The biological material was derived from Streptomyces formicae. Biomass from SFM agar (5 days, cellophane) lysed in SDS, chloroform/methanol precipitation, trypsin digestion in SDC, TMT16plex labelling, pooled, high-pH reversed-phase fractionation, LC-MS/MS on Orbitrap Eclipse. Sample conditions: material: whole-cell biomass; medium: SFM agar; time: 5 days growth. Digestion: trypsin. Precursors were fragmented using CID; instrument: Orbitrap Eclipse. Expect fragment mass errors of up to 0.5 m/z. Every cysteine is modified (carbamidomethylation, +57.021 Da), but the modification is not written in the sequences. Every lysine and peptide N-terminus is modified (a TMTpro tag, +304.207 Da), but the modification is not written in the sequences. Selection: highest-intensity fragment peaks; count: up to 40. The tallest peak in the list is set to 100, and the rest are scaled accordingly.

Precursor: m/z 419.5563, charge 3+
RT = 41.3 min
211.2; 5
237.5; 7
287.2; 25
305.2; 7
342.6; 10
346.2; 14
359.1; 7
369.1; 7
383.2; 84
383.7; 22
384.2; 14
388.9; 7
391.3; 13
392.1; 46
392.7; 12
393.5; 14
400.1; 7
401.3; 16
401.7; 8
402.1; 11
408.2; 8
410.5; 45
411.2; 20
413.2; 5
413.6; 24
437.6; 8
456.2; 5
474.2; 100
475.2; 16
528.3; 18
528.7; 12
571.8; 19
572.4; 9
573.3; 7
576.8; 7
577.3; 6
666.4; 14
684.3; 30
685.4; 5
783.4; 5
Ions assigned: 346.2 = y3; 474.2 = y5; 237.5 = y5²⁺; 287.2 = y6²⁺; 684.3 = b3; 783.4 = b4; 392.7 = b4²⁺; 666.4 = b3-H2O; 383.2 = b4-H2O²⁺; 413.6 = parent-H2O³⁺; 475.2 = y5 isotope; 685.4 = b3 isotope
Call: DYTVGANGR
Match confidence: probable
PTMs: only the fixed ones; Monoisotopic mass: 1255.6482 Da; Precursor error: -0.9 ppm; Explained intensity: 48%; Bond coverage: 3 of 8; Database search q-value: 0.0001; Protein: Alkaline phosphatase (KY5_4199c, A0A291QCJ4); Protein positions: 72-80; Organism: Streptomyces formicae; Order not fixed by the main ion series: D1-T3, G5-A6, N7-R9